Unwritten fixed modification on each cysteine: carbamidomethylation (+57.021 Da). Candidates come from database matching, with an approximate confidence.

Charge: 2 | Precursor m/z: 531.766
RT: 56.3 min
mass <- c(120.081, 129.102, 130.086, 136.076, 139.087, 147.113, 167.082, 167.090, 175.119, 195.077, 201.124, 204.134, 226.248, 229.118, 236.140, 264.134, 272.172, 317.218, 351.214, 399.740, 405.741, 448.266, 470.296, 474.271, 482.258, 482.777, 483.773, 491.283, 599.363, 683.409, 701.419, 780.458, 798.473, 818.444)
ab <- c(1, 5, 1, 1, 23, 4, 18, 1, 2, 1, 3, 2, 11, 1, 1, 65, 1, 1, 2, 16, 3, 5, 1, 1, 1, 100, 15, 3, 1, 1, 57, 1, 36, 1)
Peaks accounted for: y1 147.113, y2 204.134, y3 317.218, y5 491.283, y7 701.419, y7 2+ 351.214, y8 798.473, y8 2+ 399.740, y9 2+ 448.266, y1-H2O 129.102, y1-NH3 130.086, y7-H2O 683.409, y8-H2O 780.458, b2-H3PO4 167.082, b3-H3PO4 264.134, b5-H3PO4 474.271, b9-H3PO4 818.444, p-H3PO4 2+ 482.777, int LS 201.124, int PPLSS 482.258
Likeliest peptide: S(+79.97)PPPLSSLGK, high
Molecular formula: C44H76N11O17P; Theoretical neutral mass: 1061.5158 Da; Matched intensity: 83%; Backbone bonds with an ion: 7 of 9; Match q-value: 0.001; Precursor neutral mass: 1061.517 Da; Cleavage: one end was not made by the enzyme; Residues the ladder does not order: P4-L5

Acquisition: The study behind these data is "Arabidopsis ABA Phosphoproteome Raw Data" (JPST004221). The material is from Arabidopsis thaliana. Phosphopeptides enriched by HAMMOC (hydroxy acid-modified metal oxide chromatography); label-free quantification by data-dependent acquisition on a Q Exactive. Sample details: strain: Col-0; genotype: wild type; material: root; treatment: abscisic acid (ABA); dose: 50 µM; time: 0 min; extract: phosphopeptide enrichment (HAMMOC). The sample was digested using trypsin. Peptides were fragmented with HCD and the spectra were recorded on Q Exactive.